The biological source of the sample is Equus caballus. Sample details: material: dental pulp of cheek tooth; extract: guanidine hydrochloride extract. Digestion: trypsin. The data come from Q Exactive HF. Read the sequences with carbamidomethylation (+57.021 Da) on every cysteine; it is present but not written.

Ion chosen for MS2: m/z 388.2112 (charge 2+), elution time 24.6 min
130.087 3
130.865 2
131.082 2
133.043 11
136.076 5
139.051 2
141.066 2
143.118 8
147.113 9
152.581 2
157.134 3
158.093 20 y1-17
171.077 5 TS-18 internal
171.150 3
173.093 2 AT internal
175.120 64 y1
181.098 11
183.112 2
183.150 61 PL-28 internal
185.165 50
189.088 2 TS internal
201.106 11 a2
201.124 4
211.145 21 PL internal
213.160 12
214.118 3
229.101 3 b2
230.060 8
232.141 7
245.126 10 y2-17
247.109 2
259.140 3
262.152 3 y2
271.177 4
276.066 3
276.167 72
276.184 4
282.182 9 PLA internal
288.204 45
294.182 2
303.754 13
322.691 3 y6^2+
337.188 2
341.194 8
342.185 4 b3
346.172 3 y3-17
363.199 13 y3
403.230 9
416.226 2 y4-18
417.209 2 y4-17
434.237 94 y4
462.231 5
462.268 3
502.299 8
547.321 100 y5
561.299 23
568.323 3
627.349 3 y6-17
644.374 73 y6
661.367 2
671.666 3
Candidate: MPLATSR (99%)
Precursor error: +2.6 ppm
Bonds covered: 6 of 6
Source protein: Spectrin beta chain (SPTBN1, F6UM00)
Position in protein: 1492-1498